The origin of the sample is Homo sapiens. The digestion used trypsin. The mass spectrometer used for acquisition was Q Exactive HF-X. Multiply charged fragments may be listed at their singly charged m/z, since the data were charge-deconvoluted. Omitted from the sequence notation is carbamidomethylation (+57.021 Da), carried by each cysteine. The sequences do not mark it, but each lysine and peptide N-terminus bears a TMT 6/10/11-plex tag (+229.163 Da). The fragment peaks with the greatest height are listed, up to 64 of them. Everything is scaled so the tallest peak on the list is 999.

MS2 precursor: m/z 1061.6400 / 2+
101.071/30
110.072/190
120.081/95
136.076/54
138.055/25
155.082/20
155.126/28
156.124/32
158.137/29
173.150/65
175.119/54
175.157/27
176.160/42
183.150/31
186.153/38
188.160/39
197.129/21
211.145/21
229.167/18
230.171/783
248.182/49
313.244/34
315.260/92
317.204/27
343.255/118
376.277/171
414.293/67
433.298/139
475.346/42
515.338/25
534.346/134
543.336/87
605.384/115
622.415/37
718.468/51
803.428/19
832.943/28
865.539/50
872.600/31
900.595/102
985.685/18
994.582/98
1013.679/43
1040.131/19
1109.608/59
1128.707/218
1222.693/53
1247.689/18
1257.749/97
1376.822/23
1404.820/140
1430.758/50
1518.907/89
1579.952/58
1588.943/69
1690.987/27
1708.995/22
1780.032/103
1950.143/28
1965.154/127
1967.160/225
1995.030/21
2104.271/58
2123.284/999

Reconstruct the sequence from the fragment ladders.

Precursor neutral mass is 2121.265 Da (m/z 1061.6400, charge state 2+).

The y ladder begins at 19.018 (water plus a proton) and is read from the C-terminus:
y1 376.277: +357.259 = K(+229.16)
y2 433.298: +57.021 = G
y3 534.346: +101.048 = T
y4 605.384: +71.038 = A
y5 718.468: +113.084 = L/I
y6 865.539: +147.071 = F
y7 994.582: +129.043 = E
y8 1109.608: +115.026 = D
y9 1222.693: +113.085 = L/I
y10 1579.952: +357.259 = K(+229.16)
y11 1708.995: +129.043 = E
y12 1780.032: +71.037 = A
Delta mass, final y ion to intact peptide (MH+): 342.24 = L/I with the terminal +229.16

b ladder from the N-terminus, baseline proton = 1.007:
b1 343.255: +342.248 = L/I with the terminal +229.16
b2 414.293: +71.038 = A
b3 543.336: +129.043 = E
b4 900.595: +357.259 = K(+229.16)
b5 1013.679: +113.084 = L/I
b6 1128.707: +115.028 = D
b7 1257.749: +129.042 = E
b8 1404.820: +147.071 = F
b10 1588.943: +184.123 = a gap consistent with A + L/I
Last b ion to MH+ minus water: 515.32 = a stretch that the mass alone does not identify

IAEKIDEFLATGK is the matched peptide, and its calculated mass is 2121.265 Da. These steps cannot tell L from I.

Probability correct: 0.99
Assignments: {"cleaved tag": 230.171, "b6": 1128.707, "y1": 376.277, "b8": 1404.820, "y2": 433.298, "y3": 534.346, "b1": 343.255, "y4": 605.384, "y12": 1780.032, "b4": 900.595, "y7": 994.582, "b7": 1257.749, "immonium F": 120.081, "a1": 315.260, "b3": 543.336, "b10": 1588.943, "b2": 414.293, "y8": 1109.608, "y10": 1579.952, "y9": 1222.693, "y5": 718.468, "y6": 865.539, "b5": 1013.679, "a4": 872.600, "y11-H2O": 1690.987, "a3": 515.338, "a8": 1376.822, "y11": 1708.995, "a5": 985.685}